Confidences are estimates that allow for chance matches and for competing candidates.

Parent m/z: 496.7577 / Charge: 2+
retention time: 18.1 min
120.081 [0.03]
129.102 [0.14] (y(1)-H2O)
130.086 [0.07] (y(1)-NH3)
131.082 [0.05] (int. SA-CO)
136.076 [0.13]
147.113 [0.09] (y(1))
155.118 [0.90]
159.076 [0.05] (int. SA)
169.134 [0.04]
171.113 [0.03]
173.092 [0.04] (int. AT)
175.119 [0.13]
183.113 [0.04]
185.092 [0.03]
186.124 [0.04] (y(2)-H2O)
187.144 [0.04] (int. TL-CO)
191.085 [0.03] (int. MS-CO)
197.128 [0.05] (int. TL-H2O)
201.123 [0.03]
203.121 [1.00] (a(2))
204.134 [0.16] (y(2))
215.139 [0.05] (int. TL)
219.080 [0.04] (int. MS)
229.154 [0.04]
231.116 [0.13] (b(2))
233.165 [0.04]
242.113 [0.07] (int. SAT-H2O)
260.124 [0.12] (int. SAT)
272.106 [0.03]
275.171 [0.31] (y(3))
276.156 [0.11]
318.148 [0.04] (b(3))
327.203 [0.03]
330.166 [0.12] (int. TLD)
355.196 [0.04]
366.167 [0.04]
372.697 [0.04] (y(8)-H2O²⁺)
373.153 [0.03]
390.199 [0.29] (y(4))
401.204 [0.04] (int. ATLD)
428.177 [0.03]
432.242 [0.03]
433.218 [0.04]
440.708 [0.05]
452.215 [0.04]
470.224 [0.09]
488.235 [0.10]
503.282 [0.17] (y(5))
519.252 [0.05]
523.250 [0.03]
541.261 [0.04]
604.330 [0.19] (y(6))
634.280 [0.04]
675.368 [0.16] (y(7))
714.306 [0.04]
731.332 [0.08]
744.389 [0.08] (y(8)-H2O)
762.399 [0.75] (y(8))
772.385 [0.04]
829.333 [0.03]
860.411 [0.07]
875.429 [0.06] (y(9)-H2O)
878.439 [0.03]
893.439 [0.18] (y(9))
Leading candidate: VMSATLDAGK (confidence 99%)
PTMs: none | Calculated mass: 991.5008 Da | Mass error: +0.0 ppm | Bonds covered: 9 of 9 | Protein: ATP-dependent RNA helicase DHX15 (DHX15, O43143) | Measured neutral mass: 991.501 Da | Residues the ladder does not order: none

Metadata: Species sampled: Homo sapiens. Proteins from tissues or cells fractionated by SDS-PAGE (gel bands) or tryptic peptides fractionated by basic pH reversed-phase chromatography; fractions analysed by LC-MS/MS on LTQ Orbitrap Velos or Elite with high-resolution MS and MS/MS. Recorded for this sample: clinical group: histologically normal; time: adult; material: monocytes; extract: basic reversed-phase peptide fractionation; method: basic reversed-phase fractionation, LTQ Orbitrap Elite; fraction: 05. These are HCD spectra.